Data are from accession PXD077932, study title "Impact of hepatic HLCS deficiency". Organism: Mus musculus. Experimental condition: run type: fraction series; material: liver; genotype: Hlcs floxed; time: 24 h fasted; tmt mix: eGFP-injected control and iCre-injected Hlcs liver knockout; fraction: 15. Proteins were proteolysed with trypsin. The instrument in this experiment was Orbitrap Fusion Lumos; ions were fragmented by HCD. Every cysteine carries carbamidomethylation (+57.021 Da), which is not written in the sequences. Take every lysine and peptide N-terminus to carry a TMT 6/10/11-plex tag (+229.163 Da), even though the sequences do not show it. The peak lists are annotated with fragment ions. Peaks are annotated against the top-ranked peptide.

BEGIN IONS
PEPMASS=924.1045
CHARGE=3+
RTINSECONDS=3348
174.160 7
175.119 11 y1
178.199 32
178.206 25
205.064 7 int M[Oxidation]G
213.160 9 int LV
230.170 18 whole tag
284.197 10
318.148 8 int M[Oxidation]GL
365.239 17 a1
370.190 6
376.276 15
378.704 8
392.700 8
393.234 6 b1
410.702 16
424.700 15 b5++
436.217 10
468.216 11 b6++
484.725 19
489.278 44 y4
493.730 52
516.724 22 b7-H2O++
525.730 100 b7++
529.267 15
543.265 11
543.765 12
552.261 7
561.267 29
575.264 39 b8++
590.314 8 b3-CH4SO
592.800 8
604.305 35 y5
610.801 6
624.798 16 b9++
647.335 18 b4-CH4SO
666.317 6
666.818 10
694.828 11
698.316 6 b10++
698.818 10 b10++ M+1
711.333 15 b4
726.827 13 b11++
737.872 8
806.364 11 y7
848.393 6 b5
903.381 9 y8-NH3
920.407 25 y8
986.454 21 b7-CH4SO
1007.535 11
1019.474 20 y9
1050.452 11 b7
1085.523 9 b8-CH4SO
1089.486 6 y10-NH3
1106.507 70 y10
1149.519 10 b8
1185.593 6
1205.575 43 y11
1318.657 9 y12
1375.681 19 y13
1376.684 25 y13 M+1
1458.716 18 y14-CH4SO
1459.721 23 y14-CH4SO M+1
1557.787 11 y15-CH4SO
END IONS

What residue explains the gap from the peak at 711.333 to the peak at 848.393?
Observed difference: 137.060. Matching residue: histidine (H). Residue mass: 137.059.

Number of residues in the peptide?
Length: 23 residues.

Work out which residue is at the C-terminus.
Arginine [R].

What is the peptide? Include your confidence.
YM[Oxidation]NGHSDVVM[Oxidation]GLVSVNSDDLNSR
Assignment confidence: 0.99

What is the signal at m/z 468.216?
At m/z 468.216: b6++, corresponding to the first 6 residues (YMNGHS), charge 2+.